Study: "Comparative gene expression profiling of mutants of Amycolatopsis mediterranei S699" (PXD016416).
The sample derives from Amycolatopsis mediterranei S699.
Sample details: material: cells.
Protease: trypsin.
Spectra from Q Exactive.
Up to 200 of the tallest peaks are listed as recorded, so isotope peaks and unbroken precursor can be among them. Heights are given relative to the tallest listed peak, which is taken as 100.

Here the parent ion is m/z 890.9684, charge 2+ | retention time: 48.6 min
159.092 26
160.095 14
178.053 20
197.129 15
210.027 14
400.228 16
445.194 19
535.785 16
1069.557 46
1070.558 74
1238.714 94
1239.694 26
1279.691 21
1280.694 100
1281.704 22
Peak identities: 400.228 [y4], 1069.557 [y11], 1279.691 [y13], 159.092 [imm. W]
ID: VDWTPLPTVDSAVPAGR
Certainty: 60%
Neutral mass: 1779.922 Da